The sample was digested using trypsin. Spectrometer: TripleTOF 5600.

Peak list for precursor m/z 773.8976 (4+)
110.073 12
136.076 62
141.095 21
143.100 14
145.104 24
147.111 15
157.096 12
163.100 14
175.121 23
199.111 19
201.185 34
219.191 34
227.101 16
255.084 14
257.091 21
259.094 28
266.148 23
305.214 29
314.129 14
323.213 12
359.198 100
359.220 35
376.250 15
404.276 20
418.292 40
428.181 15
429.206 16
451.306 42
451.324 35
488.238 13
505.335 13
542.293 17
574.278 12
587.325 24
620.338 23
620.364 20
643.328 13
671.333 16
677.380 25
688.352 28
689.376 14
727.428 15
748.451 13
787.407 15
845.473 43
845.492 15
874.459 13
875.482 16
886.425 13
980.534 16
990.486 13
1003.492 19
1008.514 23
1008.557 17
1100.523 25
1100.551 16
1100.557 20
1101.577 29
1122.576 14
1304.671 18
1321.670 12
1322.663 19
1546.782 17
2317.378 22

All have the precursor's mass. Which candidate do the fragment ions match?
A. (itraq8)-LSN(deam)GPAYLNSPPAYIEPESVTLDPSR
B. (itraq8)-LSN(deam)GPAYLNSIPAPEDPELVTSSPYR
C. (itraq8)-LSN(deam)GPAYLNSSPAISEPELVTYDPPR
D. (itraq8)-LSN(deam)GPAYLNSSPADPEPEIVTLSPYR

The answer is A. How many b and y ions match? 13 for A, 7 for B, 7 for C and 7 for D.

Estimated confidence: firm
Fragment ions:
175.121  y1
359.198  y3
587.325  y5
688.352  y6
874.459  y8
1003.492  y9
1100.557  y10
418.292  b1
505.335  b2
620.364  b3
677.380  b4
845.473  b6
1008.514  b7
671.333  y6-NH3
1304.671  b10-H2O
980.534  a7
1546.782  prec^2
266.148  int PPA
542.293  int PPAYI
136.076  Y immonium
305.214  cleaved tag